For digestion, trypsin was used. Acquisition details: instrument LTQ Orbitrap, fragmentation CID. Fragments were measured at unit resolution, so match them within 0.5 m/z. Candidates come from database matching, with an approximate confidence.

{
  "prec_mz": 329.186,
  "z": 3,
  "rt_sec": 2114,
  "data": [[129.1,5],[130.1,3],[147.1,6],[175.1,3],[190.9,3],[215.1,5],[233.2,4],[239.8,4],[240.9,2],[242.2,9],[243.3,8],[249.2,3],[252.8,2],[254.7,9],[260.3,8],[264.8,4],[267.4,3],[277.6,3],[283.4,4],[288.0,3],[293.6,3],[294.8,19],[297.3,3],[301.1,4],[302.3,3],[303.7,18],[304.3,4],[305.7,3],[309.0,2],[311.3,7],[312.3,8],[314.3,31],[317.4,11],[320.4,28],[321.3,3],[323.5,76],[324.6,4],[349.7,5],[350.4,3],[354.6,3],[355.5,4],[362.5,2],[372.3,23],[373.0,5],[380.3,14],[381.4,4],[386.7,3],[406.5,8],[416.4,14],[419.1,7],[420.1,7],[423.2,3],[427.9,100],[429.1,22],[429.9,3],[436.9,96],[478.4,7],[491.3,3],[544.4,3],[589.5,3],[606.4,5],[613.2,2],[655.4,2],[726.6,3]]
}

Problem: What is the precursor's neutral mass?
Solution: From (m/z − 1.00728) × 3 we get 984.536 Da.

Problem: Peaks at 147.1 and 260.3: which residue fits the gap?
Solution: That is a gap of 113.2, so it matches leucine or isoleucine (L/I) (residue mass 113.1).

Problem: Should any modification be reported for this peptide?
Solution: No modification to report.

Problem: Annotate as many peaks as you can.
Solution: 147.1 y1+ +K, 260.3 y2+ +L, 478.4 y4+ +FA, 606.4 y5+ +Q, 303.7 y5++, 372.3 y6++ +H, 436.9 y7++ +E, 380.3 b3+ +LEH, 254.7 b4++ +Q, 655.4 b5+ +F, 242.2 y2-H2O+, 314.3 y3-NH3+, 427.9 y7-H2O++, 323.5 prec-H2O+++, 381.4 b3+ 13C

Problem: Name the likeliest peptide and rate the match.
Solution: LEHQFALK - confident, 99%

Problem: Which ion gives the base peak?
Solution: m/z 427.9 = y7-H2O++; the last 7 residues (EHQFALK), charge 2+ after loss of water.

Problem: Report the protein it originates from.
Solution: Lysosomal alpha-mannosidase (Man2b1, O09159), residues 918 to 925.